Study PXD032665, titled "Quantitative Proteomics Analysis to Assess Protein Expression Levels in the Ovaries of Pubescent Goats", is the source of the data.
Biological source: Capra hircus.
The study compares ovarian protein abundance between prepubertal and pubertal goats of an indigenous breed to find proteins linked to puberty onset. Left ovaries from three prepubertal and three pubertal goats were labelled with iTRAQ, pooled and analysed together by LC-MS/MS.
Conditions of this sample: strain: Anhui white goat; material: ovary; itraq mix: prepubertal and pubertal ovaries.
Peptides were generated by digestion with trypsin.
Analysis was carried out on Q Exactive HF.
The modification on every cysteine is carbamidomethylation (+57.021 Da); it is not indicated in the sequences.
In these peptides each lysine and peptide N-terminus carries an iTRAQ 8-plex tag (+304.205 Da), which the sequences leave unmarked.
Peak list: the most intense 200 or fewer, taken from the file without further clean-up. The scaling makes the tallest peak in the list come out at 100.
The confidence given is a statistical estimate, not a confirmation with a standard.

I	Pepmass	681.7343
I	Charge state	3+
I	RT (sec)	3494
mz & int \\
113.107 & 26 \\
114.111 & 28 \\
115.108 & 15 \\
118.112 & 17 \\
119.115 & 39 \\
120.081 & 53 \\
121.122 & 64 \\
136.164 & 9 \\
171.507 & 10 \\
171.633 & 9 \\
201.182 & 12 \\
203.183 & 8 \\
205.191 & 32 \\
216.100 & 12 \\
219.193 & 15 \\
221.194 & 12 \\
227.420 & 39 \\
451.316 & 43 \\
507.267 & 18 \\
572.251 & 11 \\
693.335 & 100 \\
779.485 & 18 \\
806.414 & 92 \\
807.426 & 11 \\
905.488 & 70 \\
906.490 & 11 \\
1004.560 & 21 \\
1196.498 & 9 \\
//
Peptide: SDADLVVFLTNLK 99%
Modifications: only the fixed ones
Elemental formula: C79[13C]14H155N21[15N]2O27
Theoretical neutral mass: 2042.1873 Da
Precursor error: -3.1 ppm
Precursor neutral mass: 2042.181 Da
Stretches of unproven order: S1-D2, A3-D4, F8-L9, T10-L12
Fragment assignments: reporter ion (113.107); reporter ion (114.111); reporter ion (115.108); reporter ion (118.112); reporter ion (119.115); reporter ion (121.122); y1 (451.316); b2 (507.267); b4 (693.335); y4 (779.485); b5 (806.414); b6 (905.488); b6 13C (906.490); b7 (1004.560)